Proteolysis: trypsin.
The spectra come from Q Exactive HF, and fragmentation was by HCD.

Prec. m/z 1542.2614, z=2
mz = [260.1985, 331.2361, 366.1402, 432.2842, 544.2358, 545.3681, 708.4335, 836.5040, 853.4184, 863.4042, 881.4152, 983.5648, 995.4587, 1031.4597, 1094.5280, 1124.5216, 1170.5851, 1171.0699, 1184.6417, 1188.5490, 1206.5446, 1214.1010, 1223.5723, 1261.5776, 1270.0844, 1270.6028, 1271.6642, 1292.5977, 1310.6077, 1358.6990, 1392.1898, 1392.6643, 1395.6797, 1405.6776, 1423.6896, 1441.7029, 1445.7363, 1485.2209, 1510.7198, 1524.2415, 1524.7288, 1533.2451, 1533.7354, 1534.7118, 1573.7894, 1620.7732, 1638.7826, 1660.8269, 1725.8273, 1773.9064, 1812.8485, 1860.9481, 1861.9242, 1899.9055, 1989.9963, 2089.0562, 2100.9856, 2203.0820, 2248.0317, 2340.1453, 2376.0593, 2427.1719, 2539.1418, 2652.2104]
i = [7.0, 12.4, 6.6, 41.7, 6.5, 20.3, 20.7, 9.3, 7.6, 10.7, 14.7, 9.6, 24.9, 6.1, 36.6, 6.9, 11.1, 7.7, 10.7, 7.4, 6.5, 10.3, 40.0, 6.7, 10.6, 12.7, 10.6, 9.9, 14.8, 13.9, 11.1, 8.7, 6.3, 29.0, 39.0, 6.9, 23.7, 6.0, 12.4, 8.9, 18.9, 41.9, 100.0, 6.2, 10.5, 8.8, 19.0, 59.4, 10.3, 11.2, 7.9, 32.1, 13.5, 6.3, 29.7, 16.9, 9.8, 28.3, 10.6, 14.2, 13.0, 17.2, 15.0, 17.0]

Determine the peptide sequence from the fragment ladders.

The precursor ion at m/z 1542.2614 carries charge 2+, so its neutral mass is 3082.508 Da.

y series | from C-terminus | start H2O + H+ (19.018):
y2 260.1985: +241.1807 = possibly K + L/I
y3 331.2361: +71.0376 = A
y4 432.2842: +101.0481 = T
y5 545.3681: +113.0839 = L/I
y6 708.4335: +163.0654 = Y
y7 836.5040: +128.0705 = Q
y8 983.5648: +147.0608 = F
y10 1184.6417: +201.0769 = possibly N + S
y11 1271.6642: +87.0225 = S
y12 1358.6990: +87.0348 = S
y13 1445.7363: +87.0373 = S
y14 1573.7894: +128.0531 = Q
y15 1660.8269: +87.0375 = S
y16 1773.9064: +113.0795 = L/I
y17 1860.9481: +87.0417 = S
y18 1989.9963: +129.0482 = E
y19 2089.0562: +99.0599 = V
y20 2203.0820: +114.0258 = N
y21 2340.1453: +137.0633 = H
y22 2427.1719: +87.0266 = S
End of the y ladder to MH+: 656.34 = residues not identified by this step

b ladder (N-terminus first), start = proton (1.007):
b(n) 544.2358: +543.2285 = residues not identified by this step
b(n) 881.4152: +337.1794 = residues not identified by this step
b(n) 995.4587: +114.0435 = N
b(n) 1094.5280: +99.0693 = V
b(n) 1223.5723: +129.0443 = E
b(n) 1310.6077: +87.0354 = S
b(n) 1423.6896: +113.0819 = L/I
b(n) 1510.7198: +87.0302 = S
b(n) 1638.7826: +128.0628 = Q
b(n) 1725.8273: +87.0447 = S
b(n) 1812.8485: +87.0212 = S
b(n) 2248.0317: +435.1832 = residues not identified by this step
b(n) 2539.1418: +291.1101 = possibly Q + Y
b(n) 2652.2104: +113.0686 = L/I

b 544.2358 plus y 2427.1719 differs from the neutral mass plus two protons by 113.12 = L/I

Reading, N- to C-terminus: <gap 543.2285>LSHNVESLSQSSS<gap 201.0769>FQYLTA<gap 241.1807> (unresolved stretches are given as masses). Read L as L or I.

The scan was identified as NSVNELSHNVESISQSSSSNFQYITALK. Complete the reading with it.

NSVNE accounts for the 543.2285 gap (calc. 543.229).
SN accounts for the 201.0769 gap (calc. 201.075).
LK accounts for the 241.1807 gap (calc. 241.179).
The peptide's calculated mass is 3082.484 Da.

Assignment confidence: 0.99
Labelled peaks: 260.1985: y2 | 331.2361: y3 | 432.2842: y4 | 544.2358: b5 | 545.3681: y5 | 708.4335: y6 | 836.5040: y7 | 853.4184: a8 | 863.4042: b16²⁺ | 881.4152: b8 | 983.5648: y8 | 995.4587: b9 | 1094.5280: b10 | 1124.5216: b21²⁺ | 1170.5851: y21²⁺ | 1184.6417: y10 | 1188.5490: b22²⁺ | 1206.5446: b11-NH3 | 1214.1010: y22²⁺ | 1223.5723: b11 | 1261.5776: b23-NH3²⁺ | 1270.0844: b23²⁺ | 1271.6642: y11 | 1292.5977: b12-H2O | 1310.6077: b12 | 1358.6990: y12 | 1392.1898: y25²⁺ | 1405.6776: b13-H2O | 1423.6896: b13 | 1441.7029: y26²⁺ | 1445.7363: y13 | 1485.2209: y27²⁺ | 1510.7198: b14 | 1533.2451: prec-H2O²⁺ | 1533.7354: prec-NH3²⁺ | 1573.7894: y14 | 1620.7732: b15-H2O | 1638.7826: b15 | 1660.8269: y15 | 1725.8273: b16 | 1773.9064: y16 | 1812.8485: b17 | 1860.9481: y17 | 1899.9055: b18 | 1989.9963: y18 | 2089.0562: y19 | 2100.9856: b20 | 2203.0820: y20 | 2248.0317: b21 | 2340.1453: y21 | 2376.0593: b22 | 2427.1719: y22 | 2539.1418: b23 | 2652.2104: b24